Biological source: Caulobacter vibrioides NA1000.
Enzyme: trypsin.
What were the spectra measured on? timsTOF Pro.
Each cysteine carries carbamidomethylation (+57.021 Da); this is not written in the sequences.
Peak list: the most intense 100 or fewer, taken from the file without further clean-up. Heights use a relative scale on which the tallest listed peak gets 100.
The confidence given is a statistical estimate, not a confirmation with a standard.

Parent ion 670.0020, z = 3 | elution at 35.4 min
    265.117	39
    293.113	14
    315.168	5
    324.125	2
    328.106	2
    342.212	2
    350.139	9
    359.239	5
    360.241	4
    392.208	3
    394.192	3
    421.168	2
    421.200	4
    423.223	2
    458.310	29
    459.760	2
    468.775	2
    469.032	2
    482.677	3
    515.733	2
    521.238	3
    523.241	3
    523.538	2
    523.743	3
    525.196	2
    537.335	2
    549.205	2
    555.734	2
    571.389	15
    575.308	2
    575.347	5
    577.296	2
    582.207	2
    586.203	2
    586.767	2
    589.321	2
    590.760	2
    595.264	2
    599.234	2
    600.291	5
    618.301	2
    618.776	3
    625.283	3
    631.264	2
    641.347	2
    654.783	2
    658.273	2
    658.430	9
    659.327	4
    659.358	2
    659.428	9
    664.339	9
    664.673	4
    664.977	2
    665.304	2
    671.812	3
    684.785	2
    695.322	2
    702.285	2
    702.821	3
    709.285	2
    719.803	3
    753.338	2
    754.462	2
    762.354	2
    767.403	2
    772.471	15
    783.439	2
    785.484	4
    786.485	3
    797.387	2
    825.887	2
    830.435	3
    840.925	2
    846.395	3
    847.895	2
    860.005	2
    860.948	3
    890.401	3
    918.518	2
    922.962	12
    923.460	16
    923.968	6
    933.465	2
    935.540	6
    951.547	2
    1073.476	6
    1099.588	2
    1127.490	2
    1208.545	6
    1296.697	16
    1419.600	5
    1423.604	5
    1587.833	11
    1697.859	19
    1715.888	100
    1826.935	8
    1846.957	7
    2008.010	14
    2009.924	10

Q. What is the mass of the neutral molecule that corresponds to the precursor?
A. 2006.984 Da = 3 × (m/z − 1.00728).

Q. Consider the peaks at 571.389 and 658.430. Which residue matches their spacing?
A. Subtraction gives 87.041, which matches the residue mass of serine (S) (87.032).

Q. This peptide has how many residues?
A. The peptide is 18 residues long.

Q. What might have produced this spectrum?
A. YEGAGPHPTYYNSLVALR
Chance of being right: 0.99
Runners-up: none

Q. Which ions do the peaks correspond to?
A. 265.117 -> a2, 293.113 -> b2, 315.168 -> int(NSL), 342.212 -> y3-NH3, 350.139 -> b3, 359.239 -> y3, 421.168 -> b4, 458.310 -> y4, 459.760 -> y8-NH3²⁺, 571.389 -> y5, 618.776 -> b11²⁺, 658.430 -> y6, 664.339 -> parent-NH3³⁺, 664.673 -> parent-NH3³⁺ isotope, 754.462 -> y7-H2O, 772.471 -> y7, 918.518 -> y8-NH3, 922.962 -> y17²⁺, 923.460 -> y17²⁺ isotope, 923.968 -> y17²⁺ 2nd isotope, 935.540 -> y8, 1073.476 -> b10, 1296.697 -> y11, 1419.600 -> b13-H2O, 1587.833 -> y14, 1697.859 -> y16-H2O, 1715.888 -> y16, 1826.935 -> y17-H2O, 2008.010 -> parent

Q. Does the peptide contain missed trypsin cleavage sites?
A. No missed cleavages.

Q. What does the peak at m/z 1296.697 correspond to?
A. m/z 1296.697 represents y11, namely the last 11 residues (PTYYNSLVALR), charge 1+.